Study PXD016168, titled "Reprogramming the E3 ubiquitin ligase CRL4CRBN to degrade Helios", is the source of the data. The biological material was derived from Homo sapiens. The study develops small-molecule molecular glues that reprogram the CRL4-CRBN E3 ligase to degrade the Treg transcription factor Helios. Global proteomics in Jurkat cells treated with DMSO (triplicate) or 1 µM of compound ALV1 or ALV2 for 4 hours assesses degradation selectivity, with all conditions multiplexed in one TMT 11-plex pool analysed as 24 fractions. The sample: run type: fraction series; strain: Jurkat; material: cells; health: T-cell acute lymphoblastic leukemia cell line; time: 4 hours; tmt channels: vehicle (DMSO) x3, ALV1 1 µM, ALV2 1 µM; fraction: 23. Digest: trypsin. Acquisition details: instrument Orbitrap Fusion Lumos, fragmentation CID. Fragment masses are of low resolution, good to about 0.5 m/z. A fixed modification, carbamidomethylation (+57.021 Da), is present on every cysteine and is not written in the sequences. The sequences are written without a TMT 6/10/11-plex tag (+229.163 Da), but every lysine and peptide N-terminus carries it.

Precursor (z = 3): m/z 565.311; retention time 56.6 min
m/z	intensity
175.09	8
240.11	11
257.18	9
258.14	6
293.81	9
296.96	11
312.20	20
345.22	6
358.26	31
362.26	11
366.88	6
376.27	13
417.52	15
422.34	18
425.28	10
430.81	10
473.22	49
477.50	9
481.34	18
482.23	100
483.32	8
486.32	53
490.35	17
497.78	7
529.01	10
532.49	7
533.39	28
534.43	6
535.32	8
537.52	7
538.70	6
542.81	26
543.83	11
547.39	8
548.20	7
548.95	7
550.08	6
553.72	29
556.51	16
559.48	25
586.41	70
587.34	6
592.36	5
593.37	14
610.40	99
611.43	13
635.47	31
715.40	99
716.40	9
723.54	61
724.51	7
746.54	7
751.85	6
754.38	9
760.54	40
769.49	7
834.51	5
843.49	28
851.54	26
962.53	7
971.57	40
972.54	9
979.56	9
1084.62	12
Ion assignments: 482.23: y4 | 715.40: b4 | 610.40: y5 | 586.41: b3 | 723.54: y6 | 486.32: b6 2+ | 473.22: b2 | 971.57: b6 | 760.54: b11 2+ | 635.47: b9 2+ | 358.26: b4 2+ | 843.49: b5 | 542.81: b7 2+ | 851.54: y7 | 559.48: p-H2O 3+ | 312.20: y2 | 422.34: b5 2+ | 490.35: y8 2+ | 593.37: y5-NH3 | 1084.62: b7 | 362.26: y6 2+ | 425.28: y3 | 972.54: b6 isotope | 293.81: b3 2+ | 979.56: y8 | 477.50: b6-H2O 2+ | 716.40: b4 isotope | 483.32: y4 isotope | 175.09: y1 | 724.51: y6 isotope | 962.53: y8-NH3 | 587.34: b3 isotope | 345.22: b1 | 834.51: y7-NH3 | 592.36: y5-H2O
Candidate peptides:
* DQLEQQLQGLHR (confidence 99%)
Mods: only the fixed ones
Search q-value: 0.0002
Protein match: Centrosome-associated protein CEP250 (CEP250, Q9BV73)